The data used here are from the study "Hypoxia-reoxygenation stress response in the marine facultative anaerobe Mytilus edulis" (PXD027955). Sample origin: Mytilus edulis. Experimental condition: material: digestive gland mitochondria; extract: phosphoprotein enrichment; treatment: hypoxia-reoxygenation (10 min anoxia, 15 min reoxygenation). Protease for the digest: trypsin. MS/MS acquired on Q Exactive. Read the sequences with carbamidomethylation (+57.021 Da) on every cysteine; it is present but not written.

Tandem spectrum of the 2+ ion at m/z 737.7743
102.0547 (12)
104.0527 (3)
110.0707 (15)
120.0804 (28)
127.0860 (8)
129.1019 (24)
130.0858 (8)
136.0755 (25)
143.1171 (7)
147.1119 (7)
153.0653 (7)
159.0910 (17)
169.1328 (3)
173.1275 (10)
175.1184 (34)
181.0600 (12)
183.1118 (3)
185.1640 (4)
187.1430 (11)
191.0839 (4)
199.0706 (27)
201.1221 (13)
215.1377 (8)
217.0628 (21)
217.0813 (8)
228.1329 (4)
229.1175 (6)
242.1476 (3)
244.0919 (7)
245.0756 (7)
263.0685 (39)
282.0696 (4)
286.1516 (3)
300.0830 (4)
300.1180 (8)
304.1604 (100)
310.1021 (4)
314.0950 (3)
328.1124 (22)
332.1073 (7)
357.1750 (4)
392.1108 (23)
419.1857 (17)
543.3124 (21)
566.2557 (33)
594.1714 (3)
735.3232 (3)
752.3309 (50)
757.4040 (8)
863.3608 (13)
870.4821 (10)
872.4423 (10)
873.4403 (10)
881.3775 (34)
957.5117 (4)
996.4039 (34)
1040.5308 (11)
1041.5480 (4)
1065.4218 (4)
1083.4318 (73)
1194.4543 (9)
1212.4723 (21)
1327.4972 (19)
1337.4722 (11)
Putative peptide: M(ox)DESDEWFDER (99%)
PTMs: oxidation on M1
Molecular formula: C61H83N15O26S
Precursor error: -0.9 ppm
Intensity explained: 67%
Backbone bonds with an ion: 10 of 10
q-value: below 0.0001
Precursor neutral mass: 1473.534 Da
Ion assignments:
304.16  y2
1083.43  y8
752.33  y5
263.07  b2
996.40  y7
881.38  y6
175.12  y1
566.26  y4
120.08  immonium F
199.07  b2-CH4SO
392.11  b3
328.11  b3-CH4SO
1212.47  y9
1327.50  y10
419.19  y3
159.09  immonium W
863.36  y6-H2O
102.05  immonium E
1194.45  y9-H2O
217.08  internal-ES
245.08  internal-DE
332.11  internal-DES
1065.42  y8-H2O
594.17  b5
104.05  immonium M
314.10  internal-DES-H2O
286.15  y2-H2O